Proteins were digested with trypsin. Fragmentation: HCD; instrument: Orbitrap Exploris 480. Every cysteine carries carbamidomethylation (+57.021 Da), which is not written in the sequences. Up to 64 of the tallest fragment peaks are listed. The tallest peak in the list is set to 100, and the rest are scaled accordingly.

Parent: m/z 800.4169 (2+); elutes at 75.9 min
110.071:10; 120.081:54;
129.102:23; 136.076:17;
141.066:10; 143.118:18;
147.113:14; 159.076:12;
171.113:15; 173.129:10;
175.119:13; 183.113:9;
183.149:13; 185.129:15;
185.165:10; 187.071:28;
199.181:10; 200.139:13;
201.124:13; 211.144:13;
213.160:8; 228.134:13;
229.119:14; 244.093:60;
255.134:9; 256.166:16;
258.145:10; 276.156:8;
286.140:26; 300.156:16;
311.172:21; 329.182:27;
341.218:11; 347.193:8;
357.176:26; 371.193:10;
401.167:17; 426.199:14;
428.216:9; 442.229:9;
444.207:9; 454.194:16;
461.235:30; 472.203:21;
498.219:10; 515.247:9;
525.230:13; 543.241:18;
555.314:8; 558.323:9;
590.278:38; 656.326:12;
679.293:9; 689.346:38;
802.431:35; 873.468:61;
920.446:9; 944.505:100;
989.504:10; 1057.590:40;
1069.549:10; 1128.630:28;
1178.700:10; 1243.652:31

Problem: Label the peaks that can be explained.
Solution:
y1+ 147.113
y2+ 276.156
y3+ 347.193
y4+ 461.235
y5+ 590.278
y6+ 689.346
y7+ 802.431
y8+ 873.468
y9+ 944.505
y10+ 1057.590
y11+ 1128.630
y12+ 1243.652
b2+ 187.071
b3+ 244.093
b4+ 357.176
b5+ 472.203
b6+ 543.241
b7+ 656.326
y1-H2O+ 129.102
y2-H2O+ 258.145
y3-H2O+ 329.182
y4-NH3+ 444.207
b5-H2O+ 454.194
b6-H2O+ 525.230
a2+ 159.076
a6+ 515.247
int GL-CO 143.118
int GL 171.113
int AL 185.129
int LV-CO 185.165
int LD-CO 201.124
int LV 213.160
int LD 229.119
int ALA 256.166
int DGL 286.140
int LDA 300.156
int DALA 371.193
int DGLD 401.167

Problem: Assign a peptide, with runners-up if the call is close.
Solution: ADGLDALAALVENAQ(deam)K
Estimated confidence: secure, 99%
Close rivals: nothing close

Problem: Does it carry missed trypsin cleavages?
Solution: The peptide contains none.

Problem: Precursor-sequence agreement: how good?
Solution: The computed m/z is 800.4149; the error is therefore +2.5 ppm.

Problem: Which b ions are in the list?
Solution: b2, b3, b4, b5, b6 and b7.

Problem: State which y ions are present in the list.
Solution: y1, y2, y3, y4, y5, y6, y7, y8, y9, y10, y11 and y12.